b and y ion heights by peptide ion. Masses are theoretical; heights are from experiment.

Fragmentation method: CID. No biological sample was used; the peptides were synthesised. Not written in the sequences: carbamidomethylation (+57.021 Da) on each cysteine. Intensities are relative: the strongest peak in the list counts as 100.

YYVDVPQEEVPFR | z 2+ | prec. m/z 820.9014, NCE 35
327.1339 / 5 b2+
419.2401 / 16 y3+
426.2024 / 3 b3+
501.2562 / 3 y8++
518.3085 / 5 y4+
541.2293 / 17 b4+
550.7904 / 2 y9++
640.2977 / 28 b5+
647.3511 / 2 y5+
657.8381 / 4 y11++
776.3937 / 2 y6+
904.4523 / 1 y7+
994.4517 / 1 b8+
1001.5051 / 100 y8+
1100.5735 / 6 y9+
1123.4943 / 3 b9+
1215.6005 / 10 y10+
1222.5626 / 12 b10+
1314.6688 / 5 y11+

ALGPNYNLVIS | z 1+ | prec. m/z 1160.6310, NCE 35
545.3293 / 2 y5+
616.3090 / 5 b6+
730.3519 / 4 b7+
843.4359 / 13 b8+
919.4883 / 4 y8+
942.5043 / 60 b9+
976.5098 / 14 y9+
1055.5884 / 100 b10+

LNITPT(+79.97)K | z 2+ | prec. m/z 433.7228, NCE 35
147.1128 / 18 y1+
228.1343 / 13 b2+
320.1593 / 2 y5++
328.1268 / 15 y2+
341.2183 / 2 b3+
377.1808 / 100 y6++
425.1796 / 33 y3+
526.2272 / 8 y4+
639.3113 / 22 y5+
720.3328 / 37 b6+
753.3542 / 57 y6+

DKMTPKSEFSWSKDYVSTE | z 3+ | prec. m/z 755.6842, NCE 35
249.1081 / 6 y2+
336.1401 / 5 y3+
375.1697 / 2 b3+
459.2235 / 1 b8++
476.2173 / 7 b4+
532.7577 / 2 b9++
557.7562 / 1 y9++
576.2737 / 3 b10++
598.2719 / 3 y5+
601.2722 / 1 y10++
669.3134 / 6 b11++
674.8064 / 2 y11++
701.3651 / 11 b6+
712.8294 / 4 b12++
713.2988 / 5 y6+
739.3277 / 3 y12++
776.8768 / 3 b13++
782.8438 / 3 y13++
834.3903 / 7 b14++
841.3938 / 5 y7+
895.4176 / 6 y15++
915.9220 / 14 b15++
928.4258 / 11 y8+
945.9415 / 5 y16++
965.4562 / 100 b16++
1008.9722 / 50 b17++
1011.4617 / 24 y17++
1059.4961 / 37 b18++
1064.5081 / 3 b9+
1114.5051 / 4 y9+
1151.5402 / 2 b10+
1201.5371 / 2 y10+
1337.6195 / 1 b11+

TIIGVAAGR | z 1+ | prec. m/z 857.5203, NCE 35
303.1775 / 21 y3+
328.2231 / 13 b3+
374.2146 / 33 y4+
385.2445 / 41 b4+
473.2831 / 20 y5+
484.3130 / 33 b5+
530.3045 / 45 y6+
555.3501 / 33 b6+
626.3872 / 100 b7+
643.3886 / 58 y7+
683.4086 / 9 b8+
756.4727 / 29 y8+

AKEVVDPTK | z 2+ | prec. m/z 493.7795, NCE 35
147.1128 / 3 y1+
200.1394 / 21 b2+
230.6237 / 1 y4++
248.1605 / 3 y2+
329.1819 / 14 b3+
345.2133 / 93 y3+
394.2134 / 1 y7++
420.7267 / 2 b8++
428.2504 / 10 b4+
458.2609 / 20 y8++
460.2402 / 15 y4+
527.3188 / 10 b5+
559.3086 / 22 y5+
642.3457 / 88 b6+
658.3770 / 39 y6+
787.4196 / 100 y7+
840.4462 / 6 b8+

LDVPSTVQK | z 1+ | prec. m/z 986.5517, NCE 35
374.2398 / 4 y3+
475.2875 / 2 y4+
562.3195 / 3 y5+
613.3192 / 5 b6+
659.3723 / 48 y6+
712.3876 / 10 b7+
758.4407 / 100 y7+
840.4462 / 8 b8+

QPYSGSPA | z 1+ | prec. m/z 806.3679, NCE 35
274.1397 / 3 y3+
389.1819 / 6 b3+
418.1932 / 9 y5+
533.2354 / 6 b5+
581.2566 / 25 y6+
620.2675 / 100 b6+
678.3093 / 6 y7+

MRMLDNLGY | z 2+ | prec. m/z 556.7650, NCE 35
182.0812 / 29 y1+
239.1026 / 54 y2+
288.1489 / 5 b2+
352.1867 / 9 y3+
419.1894 / 2 b3+
437.7173 / 6 b7++
466.2296 / 36 y4+
532.2734 / 21 b4+
581.2566 / 9 y5+
647.3004 / 14 b5+
694.3406 / 2 y6+
761.3433 / 14 b6+
825.3811 / 8 y7+
874.4274 / 100 b7+
931.4488 / 65 b8+
981.4822 / 1 y8+

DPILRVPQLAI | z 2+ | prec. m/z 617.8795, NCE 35
203.1390 / 1 y2+
326.1711 / 2 b3+
439.2551 / 3 b4+
460.2716 / 2 b8++
516.8137 / 23 b9++
541.3344 / 18 y5+
552.3322 / 100 b10++
560.3661 / 1 y10++
595.3562 / 8 b5+
640.4028 / 6 y6+
694.4246 / 22 b6+
796.5040 / 5 y7+
909.5880 / 5 y8+
919.5359 / 5 b8+
1032.6200 / 7 b9+
1103.6571 / 1 b10+